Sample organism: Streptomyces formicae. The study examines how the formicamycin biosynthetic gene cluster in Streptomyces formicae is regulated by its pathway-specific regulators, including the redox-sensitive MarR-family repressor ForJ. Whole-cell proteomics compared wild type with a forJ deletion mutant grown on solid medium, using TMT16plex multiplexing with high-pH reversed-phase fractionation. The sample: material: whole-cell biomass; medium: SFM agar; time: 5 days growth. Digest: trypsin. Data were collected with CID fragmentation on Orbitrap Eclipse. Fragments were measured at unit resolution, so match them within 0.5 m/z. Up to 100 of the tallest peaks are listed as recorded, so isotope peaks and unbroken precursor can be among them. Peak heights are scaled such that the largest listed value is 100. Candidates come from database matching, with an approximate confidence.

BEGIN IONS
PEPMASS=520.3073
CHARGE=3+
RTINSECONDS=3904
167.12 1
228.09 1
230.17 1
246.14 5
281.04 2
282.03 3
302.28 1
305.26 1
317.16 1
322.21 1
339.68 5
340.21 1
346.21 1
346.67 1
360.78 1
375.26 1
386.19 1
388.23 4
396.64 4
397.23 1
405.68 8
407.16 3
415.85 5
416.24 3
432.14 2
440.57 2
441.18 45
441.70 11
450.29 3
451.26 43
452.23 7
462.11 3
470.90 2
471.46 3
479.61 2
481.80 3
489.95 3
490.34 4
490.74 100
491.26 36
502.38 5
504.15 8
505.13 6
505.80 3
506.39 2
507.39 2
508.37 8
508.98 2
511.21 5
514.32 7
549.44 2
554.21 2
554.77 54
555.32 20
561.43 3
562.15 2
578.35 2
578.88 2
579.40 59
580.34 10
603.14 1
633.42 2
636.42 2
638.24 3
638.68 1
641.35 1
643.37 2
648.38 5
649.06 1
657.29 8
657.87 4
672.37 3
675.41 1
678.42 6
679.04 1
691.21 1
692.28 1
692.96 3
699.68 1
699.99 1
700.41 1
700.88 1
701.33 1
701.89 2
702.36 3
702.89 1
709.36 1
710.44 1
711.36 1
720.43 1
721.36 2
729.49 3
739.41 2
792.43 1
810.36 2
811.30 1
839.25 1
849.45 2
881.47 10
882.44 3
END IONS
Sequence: (+304.21)-FDATAAVGAK(+304.21)
Assignment confidence: firm
Other possibilities: none
PTMs: a TMTpro tag on the N-terminus and a TMTpro tag on K10 | Monoisotopic mass: 1557.9012 Da | Error: -0.7 ppm | Explained intensity: 56% | Neutral mass: 1557.900 Da | Stretches of unproven order: F1-A3, T4-A5, G8-A9
Peak annotations: 451.26 -> y1+; 579.40 -> y3+; 678.42 -> y4+; 638.24 -> b3+; 810.36 -> b5+; 405.68 -> b5++; 881.47 -> b6+; 441.18 -> b6++; 490.74 -> b7++; 554.77 -> b9++ or y9++; 580.34 -> y3+ M+1; 811.30 -> b5+ M+1; 882.44 -> b6+ M+1